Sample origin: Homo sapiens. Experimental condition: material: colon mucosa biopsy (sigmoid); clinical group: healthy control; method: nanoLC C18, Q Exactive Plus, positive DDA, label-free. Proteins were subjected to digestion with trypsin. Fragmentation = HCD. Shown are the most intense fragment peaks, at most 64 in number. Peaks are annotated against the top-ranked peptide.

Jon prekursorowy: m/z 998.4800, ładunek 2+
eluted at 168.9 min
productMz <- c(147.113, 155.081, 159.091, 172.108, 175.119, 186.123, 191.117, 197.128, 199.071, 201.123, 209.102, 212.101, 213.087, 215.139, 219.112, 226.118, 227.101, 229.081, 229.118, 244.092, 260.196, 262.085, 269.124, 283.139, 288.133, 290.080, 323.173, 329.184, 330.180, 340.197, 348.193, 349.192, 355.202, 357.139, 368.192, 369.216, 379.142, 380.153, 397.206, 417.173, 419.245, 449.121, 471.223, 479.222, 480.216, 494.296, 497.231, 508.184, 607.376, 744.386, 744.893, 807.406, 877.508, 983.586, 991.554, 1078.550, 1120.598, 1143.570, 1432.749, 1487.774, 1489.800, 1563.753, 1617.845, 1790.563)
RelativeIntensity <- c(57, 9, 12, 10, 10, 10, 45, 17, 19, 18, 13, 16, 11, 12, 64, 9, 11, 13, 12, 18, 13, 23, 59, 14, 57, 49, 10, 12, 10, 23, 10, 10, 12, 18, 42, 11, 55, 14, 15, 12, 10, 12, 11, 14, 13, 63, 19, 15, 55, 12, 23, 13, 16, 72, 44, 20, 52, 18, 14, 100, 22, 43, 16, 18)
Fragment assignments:
147.113: y1
260.196: y2
494.296: y4
607.376: y5
877.508: y8
991.554: y9
1120.598: y10
1487.774: y14
744.386: y14++
219.112: b2
379.142: b3
508.184: b4
191.117: a2
269.124: internal-PGN
330.180: internal-LSF-H2O
348.193: internal-LSF
368.192: internal-PGNV
497.231: internal-PGNVE
744.893: y14++ isotope
Proposed peptide: AFC[Carbamidomethyl]EPGNVENNGVLSFIK picked at isotope +1
Estimated probability: 90%
Alternatives: none close
Mods: carbamidomethylation on C3
Monoisotopic mass: 1993.9568 Da
Cleavages seen: 10 of 17
Source protein: Tyrosine--tRNA ligase, cytoplasmic (YARS1, P54577)
Precursor neutral mass: 1994.945 Da (M+1 peak)
Order not shown by the fragments: A1-F2, P5-V8, N11-V13, S15-F16